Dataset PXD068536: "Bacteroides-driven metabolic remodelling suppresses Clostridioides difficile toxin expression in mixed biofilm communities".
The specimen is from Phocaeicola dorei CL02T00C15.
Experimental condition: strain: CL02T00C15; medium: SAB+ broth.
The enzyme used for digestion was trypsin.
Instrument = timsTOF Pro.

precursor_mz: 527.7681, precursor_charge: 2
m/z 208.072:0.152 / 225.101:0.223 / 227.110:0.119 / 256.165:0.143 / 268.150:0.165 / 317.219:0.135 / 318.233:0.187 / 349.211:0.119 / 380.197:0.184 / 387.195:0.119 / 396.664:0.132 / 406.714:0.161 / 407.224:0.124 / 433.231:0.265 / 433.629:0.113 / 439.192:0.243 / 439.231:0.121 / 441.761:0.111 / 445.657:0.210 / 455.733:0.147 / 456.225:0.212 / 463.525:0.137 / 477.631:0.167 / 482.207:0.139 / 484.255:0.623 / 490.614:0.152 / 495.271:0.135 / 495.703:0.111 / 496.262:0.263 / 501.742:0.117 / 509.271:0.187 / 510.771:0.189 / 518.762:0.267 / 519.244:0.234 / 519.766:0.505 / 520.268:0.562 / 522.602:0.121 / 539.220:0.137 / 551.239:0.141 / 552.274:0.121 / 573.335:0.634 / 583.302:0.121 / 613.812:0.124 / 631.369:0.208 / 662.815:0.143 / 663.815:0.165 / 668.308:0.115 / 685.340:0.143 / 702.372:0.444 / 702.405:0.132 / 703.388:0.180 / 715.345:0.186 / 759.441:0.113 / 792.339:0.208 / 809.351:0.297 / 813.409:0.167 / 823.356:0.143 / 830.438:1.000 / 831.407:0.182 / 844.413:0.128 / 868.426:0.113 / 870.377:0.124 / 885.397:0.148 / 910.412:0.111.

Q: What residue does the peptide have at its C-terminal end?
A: Lysine [K].

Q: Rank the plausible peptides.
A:
* SHQEGAQAVK: very strong

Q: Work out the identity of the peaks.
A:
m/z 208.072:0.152 [?] / 225.101:0.223 [b2] / 227.110:0.119 [?] / 256.165:0.143 [?] / 268.150:0.165 [?] / 317.219:0.135 [y3] / 318.233:0.187 [?] / 349.211:0.119 [?] / 380.197:0.184 [?] / 387.195:0.119 [?] / 396.664:0.132 [b8-NH3^2] / 406.714:0.161 [y8-H2O^2] / 407.224:0.124 [?] / 433.231:0.265 [?] / 433.629:0.113 [?] / 439.192:0.243 [?] / 439.231:0.121 [?] / 441.761:0.111 [?] / 445.657:0.210 [?] / 455.733:0.147 [?] / 456.225:0.212 [?] / 463.525:0.137 [?] / 477.631:0.167 [?] / 482.207:0.139 [b4] / 484.255:0.623 [y9^2] / 490.614:0.152 [?] / 495.271:0.135 [?] / 495.703:0.111 [?] / 496.262:0.263 [?] / 501.742:0.117 [?] / 509.271:0.187 [?] / 510.771:0.189 [?] / 518.762:0.267 [precursor-H2O^2] / 519.244:0.234 [precursor-NH3^2] / 519.766:0.505 [?] / 520.268:0.562 [?] / 522.602:0.121 [?] / 539.220:0.137 [b5] / 551.239:0.141 [?] / 552.274:0.121 [?] / 573.335:0.634 [y6] / 583.302:0.121 [?] / 613.812:0.124 [?] / 631.369:0.208 [?] / 662.815:0.143 [?] / 663.815:0.165 [?] / 668.308:0.115 [?] / 685.340:0.143 [y7-NH3] / 702.372:0.444 [y7] / 702.405:0.132 [?] / 703.388:0.180 [?] / 715.345:0.186 [?] / 759.441:0.113 [?] / 792.339:0.208 [b8-NH3] / 809.351:0.297 [b8] / 813.409:0.167 [y8-NH3] / 823.356:0.143 [?] / 830.438:1.000 [y8] / 831.407:0.182 [?] / 844.413:0.128 [?] / 868.426:0.113 [?] / 870.377:0.124 [?] / 885.397:0.148 [?] / 910.412:0.111 [?].

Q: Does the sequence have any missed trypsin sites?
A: No missed sites.